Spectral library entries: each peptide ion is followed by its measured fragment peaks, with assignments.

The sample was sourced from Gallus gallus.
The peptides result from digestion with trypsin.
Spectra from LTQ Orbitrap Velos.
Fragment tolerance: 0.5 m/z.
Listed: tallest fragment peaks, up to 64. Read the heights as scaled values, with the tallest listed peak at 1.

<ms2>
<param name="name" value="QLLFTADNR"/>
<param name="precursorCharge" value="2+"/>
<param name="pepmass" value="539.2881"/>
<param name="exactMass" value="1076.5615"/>
<mz>576.34 723.46 836.55 771.52 289.26 475.31 650.85 485.29 404.30 355.33 224.17 338.32 409.86 337.33 724.46 837.56 651.61 196.19 586.39 568.37 577.29 772.51 512.92 639.43 272.28 789.48 242.20 353.38 484.32 705.39 362.39 456.41 457.38 214.22 559.32 585.40 567.39 418.85 754.51 706.55 587.39 310.39 506.29 197.20 558.36 502.50 501.62 493.42 486.36 656.61 589.42 503.36 604.33 657.56 753.57 508.65 569.39 818.49 225.15 507.36 645.01 405.23 175.22 491.96</mz>
<i>1.00 0.74 0.53 0.49 0.45 0.38 0.25 0.19 0.18 0.16 0.15 0.15 0.14 0.12 0.12 0.12 0.11 0.11 0.11 0.10 0.09 0.08 0.08 0.08 0.08 0.07 0.07 0.07 0.07 0.07 0.06 0.06 0.06 0.05 0.05 0.05 0.05 0.04 0.04 0.04 0.04 0.03 0.03 0.03 0.03 0.03 0.02 0.02 0.02 0.02 0.02 0.02 0.02 0.02 0.02 0.02 0.02 0.02 0.02 0.02 0.02 0.02 0.02 0.02</i>
<annotation>"y5" "y6" "y7" "b7-H2O" "y2" "y4" "" "b4-NH3" "y3" "b3" "b2-H2O" "b3-NH3" "y7-H2O++" "b3-H2O" "y6 isotope" "y7 isotope" "" "" "b5-NH3" "" "y5 isotope" "" "" "" "y2-NH3" "b7" "b2" "" "b4-H2O" "y6-H2O" "" "" "" "a2" "y5-NH3" "b5-H2O" "" "y7++" "" "y6-H2O isotope" "b5-NH3 isotope" "" "" "" "y5-H2O" "b4" "" "" "b4-NH3 isotope" "" "" "" "" "" "" "" "" "y7-H2O" "" "" "" "y3 isotope" "y1" ""</annotation>
</ms2>
Estimated probability: 0.99